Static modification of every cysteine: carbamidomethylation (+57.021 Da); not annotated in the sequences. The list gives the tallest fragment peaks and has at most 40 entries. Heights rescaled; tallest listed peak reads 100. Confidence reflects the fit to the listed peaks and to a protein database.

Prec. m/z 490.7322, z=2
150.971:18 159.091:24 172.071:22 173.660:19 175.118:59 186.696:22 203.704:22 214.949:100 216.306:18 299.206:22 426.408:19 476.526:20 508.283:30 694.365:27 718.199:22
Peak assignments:
m/z 159.091: Imm-W
m/z 172.071: b(2)
m/z 175.118: y(1)
m/z 508.283: y(4)
m/z 694.365: y(5)
Top hit: NGDWYVAR (99%)
Modified residues: none
Chemical formula: C44H61N13O13
Theoretical neutral mass: 979.4512 Da
Intensity explained: 37%
Bond coverage: 4 of 7
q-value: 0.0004
Species: Mycobacterium tuberculosis
Order taken from the database: N1-G2, Y5-A7

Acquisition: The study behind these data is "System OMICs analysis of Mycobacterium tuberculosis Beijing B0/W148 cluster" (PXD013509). Species sampled: Mycobacterium tuberculosis. Experimental condition: material: cells; medium: Middlebrook 7H9 with OADC; extract: whole-cell lysate, in-gel trypsin digest. The protease used was trypsin. These spectra were measured on Q Exactive.